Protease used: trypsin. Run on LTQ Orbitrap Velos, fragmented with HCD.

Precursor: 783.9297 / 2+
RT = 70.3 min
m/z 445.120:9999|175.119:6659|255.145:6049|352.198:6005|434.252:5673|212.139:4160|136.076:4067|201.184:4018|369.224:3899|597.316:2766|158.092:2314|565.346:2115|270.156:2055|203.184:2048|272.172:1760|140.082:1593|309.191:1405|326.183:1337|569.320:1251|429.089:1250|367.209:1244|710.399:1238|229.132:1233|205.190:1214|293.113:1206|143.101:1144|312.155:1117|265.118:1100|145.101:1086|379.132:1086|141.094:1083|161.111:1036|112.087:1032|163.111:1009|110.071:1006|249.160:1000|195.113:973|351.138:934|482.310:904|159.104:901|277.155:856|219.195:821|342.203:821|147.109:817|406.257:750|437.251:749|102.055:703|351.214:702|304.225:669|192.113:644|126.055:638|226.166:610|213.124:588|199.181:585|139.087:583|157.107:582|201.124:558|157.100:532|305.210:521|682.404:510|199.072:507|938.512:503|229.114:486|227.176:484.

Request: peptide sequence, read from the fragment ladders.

At charge 2+, a precursor m/z of 783.9297 gives a neutral mass of 1565.845 Da.

y ions: C-terminus first, starting mass water plus a proton (19.018):
y1 175.119: +156.101 = R
y2 272.172: +97.053 = P
y3 369.224: +97.052 = P
y4 482.310: +113.086 = L/I
From the last y ion to the whole peptide (MH+): 1084.54 = a stretch of undetermined residues

We read the b series from the N-terminus, starting from a proton (1.007):
b1 434.252: +433.245 = E with the terminal +304.21
b2 597.316: +163.064 = Y
b3 710.399: +113.083 = L/I
b5 938.512: +228.113 = a gap that may be D + L/I, or E + V, or M + P (this step gives no order)

From b 938.512, y 482.310 and the neutral mass: 147.04 = M(+15.99)

From these steps alone: [iTRAQ8plex]-EYL[228.113]M[Oxidation]LPPR. Read L as L or I.

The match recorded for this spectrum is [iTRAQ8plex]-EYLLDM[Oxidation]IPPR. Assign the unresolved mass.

LD weighs 228.111, for the gap of 228.113.
The peptide's calculated mass is 1565.843 Da.

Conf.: very high
Fragment ions: 175.119 y1 | 255.145 y2-NH3 | 352.198 y3-NH3 | 434.252 b1 | 136.076 imm. Y | 369.224 y3 | 597.316 b2 | 158.092 y1-NH3 | 565.346 y5-CH4SO | 272.172 y2 | 569.320 a2 | 710.399 b3 | 112.087 imm. R-NH3 | 249.160 internal YL-CO | 195.113 internal PP | 482.310 y4 | 277.155 internal YL | 342.203 internal LLD | 406.257 a1 | 102.055 imm. E | 351.214 y3-H2O | 199.181 internal LL-CO | 157.107 y1-H2O | 201.124 internal LD-CO | 305.210 whole tag | 682.404 a3 | 938.512 b5 | 229.114 internal LD | 227.176 internal LL